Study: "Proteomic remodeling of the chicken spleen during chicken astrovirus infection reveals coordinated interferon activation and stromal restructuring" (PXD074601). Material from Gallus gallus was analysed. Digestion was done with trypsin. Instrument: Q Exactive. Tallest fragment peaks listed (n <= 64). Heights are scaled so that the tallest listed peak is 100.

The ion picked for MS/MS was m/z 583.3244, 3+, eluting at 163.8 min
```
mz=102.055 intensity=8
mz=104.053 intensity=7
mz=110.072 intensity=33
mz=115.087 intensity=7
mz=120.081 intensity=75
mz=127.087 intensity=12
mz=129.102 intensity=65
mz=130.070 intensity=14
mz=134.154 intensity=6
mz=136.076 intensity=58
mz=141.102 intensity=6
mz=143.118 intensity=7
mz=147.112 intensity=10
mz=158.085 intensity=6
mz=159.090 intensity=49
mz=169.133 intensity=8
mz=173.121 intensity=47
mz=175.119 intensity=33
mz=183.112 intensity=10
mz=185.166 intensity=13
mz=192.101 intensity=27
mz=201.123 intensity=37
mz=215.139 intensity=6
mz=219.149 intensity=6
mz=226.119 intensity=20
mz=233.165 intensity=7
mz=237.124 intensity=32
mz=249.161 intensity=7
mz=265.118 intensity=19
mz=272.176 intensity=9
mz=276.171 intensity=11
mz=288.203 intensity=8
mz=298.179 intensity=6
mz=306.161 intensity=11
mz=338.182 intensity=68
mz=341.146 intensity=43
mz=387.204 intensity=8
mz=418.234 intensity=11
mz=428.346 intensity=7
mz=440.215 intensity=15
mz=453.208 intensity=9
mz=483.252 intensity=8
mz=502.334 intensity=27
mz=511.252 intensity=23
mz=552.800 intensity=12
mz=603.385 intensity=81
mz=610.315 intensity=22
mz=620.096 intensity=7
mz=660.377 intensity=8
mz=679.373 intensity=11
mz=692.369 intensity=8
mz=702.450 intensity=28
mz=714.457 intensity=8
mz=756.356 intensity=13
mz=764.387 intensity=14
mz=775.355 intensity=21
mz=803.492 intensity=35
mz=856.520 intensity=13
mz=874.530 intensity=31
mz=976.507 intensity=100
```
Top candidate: YTPQDVAVATVTTLLR
Match probability: 99%
Other candidates: -
Formula: C78H130N20O25
Precursor error: -0.1 ppm
Share of listed intensity explained: 37%
Bond coverage: 9 of 15
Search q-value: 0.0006
Source protein: Fructose-bisphosphate aldolase B (ALDOB, P07341)
Observed mass: 1746.951 Da
Residues whose order the peaks leave open: Y1-T2, P3-A7, T13-L14
Marked peaks: 136.076 immonium Y, 175.119 y1, 237.124 a2, 265.118 b2, 288.203 y2, 341.146 int(PQD), 440.215 int(PQDV), 502.334 y4, 511.252 int(PQDVA), 603.385 y5, 610.315 int(PQDVAV), 702.450 y6, 775.355 b7, 803.492 y7, 856.520 y8-H2O, 874.530 y8